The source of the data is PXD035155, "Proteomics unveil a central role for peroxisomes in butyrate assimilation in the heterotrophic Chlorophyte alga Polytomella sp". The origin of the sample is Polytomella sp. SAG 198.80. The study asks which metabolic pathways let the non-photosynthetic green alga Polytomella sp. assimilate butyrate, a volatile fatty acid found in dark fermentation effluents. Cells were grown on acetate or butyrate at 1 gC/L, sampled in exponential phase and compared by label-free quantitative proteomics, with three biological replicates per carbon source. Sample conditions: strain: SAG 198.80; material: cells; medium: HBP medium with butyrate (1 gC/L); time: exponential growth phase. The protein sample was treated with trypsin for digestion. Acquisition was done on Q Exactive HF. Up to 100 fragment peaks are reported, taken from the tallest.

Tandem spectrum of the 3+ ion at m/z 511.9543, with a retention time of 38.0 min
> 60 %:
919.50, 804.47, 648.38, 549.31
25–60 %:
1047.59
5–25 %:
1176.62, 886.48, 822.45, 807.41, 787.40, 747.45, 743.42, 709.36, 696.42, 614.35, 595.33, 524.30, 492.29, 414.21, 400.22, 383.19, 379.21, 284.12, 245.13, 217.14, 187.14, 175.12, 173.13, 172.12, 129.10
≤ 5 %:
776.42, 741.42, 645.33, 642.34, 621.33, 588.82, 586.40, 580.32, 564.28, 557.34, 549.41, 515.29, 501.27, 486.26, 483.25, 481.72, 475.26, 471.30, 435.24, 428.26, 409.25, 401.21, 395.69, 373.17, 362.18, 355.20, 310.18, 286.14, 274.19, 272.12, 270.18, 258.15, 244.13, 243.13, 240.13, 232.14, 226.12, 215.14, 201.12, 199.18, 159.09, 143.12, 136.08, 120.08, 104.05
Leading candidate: MIIEKDGVVGLFGR
How sure: 99%
Alternative assignments: n/a
Explained intensity: 70%
Annotated peaks: y1+ at 175.12 | y2+ at 232.14 | y3+ at 379.21 | y4+ at 492.29 | y5+ at 549.31 | y6+ at 648.38 | y7+ at 747.45 | y8+ at 804.47 | y9+ at 919.50 | y10+ at 1047.59 | y10++ at 524.30 | y11++ at 588.82 | b2+ at 245.13 | b7+ at 787.40 | b8+ at 886.48 | y3-NH3+ at 362.18 | y4-NH3+ at 475.26 | y10-H2O++ at 515.29 | a2+ at 217.14 | int(IE-CO) at 215.14 | int(EK-H2O) at 240.13 | int(IE) at 243.13 | int(KD) at 244.13 | int(EK) at 258.15 | int(VGL) at 270.18 | int(DGV) at 272.12 | int(EKD) at 373.17 | int(KDGV) at 400.22 | int(IEKD) at 486.26 | immonium M at 104.05 | immonium F at 120.08